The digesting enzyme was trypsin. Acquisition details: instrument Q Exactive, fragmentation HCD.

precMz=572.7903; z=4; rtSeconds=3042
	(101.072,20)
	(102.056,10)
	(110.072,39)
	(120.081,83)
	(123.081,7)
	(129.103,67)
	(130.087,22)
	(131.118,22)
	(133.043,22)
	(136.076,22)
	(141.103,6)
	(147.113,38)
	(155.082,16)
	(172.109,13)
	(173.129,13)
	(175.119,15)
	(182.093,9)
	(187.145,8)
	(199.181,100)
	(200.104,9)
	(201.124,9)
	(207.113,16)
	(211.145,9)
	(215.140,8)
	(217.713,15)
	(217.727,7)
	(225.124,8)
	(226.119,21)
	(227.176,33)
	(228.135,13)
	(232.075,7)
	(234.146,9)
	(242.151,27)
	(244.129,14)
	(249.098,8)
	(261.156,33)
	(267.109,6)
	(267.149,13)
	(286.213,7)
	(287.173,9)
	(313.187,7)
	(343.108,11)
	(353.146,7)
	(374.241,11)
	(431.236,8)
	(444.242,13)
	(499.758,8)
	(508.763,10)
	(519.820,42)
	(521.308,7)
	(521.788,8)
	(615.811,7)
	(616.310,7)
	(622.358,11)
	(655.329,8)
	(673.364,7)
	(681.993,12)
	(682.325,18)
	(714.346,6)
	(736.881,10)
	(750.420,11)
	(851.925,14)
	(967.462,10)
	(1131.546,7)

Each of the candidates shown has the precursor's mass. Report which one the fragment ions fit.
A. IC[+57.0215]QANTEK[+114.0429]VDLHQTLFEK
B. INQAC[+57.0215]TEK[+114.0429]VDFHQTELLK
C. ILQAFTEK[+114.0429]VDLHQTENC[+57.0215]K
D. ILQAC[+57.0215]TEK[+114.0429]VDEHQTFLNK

Option: D; peptide: ILQAC[+57.0215]TEK[+114.0429]VDEHQTFLNK.

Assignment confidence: 99%
Explained peaks: 199.181 is a2 | 120.081 is Imm-F | 129.103 is y1-H2O | 110.072 is Imm-H | 147.113 is y1 | 261.156 is y2 | 227.176 is b2 | 242.151 is int. LQ | 130.087 is y1-NH3 | 133.043 is Imm-C(cam) | 101.072 is Imm-Q | 244.129 is y2-NH3 | 851.925 is y13++ | 228.135 is int. LN | 172.109 is int. QA-CO | 444.242 is y7++ | 750.420 is y6 | 374.241 is y3 | 622.358 is y5 | 508.763 is y8++ | 102.056 is Imm-E | 736.881 is y11++ | 967.462 is y15++ | 200.104 is int. QA | 499.758 is y8-H2O++ | 249.098 is int. EH-H2O | 521.308 is y4 | 616.310 is y10++ iso1 | 615.811 is y10++ | 313.187 is int. LQA | 232.075 is int. AC[+57.0215] | 1131.546 is y9 | 267.109 is int. EH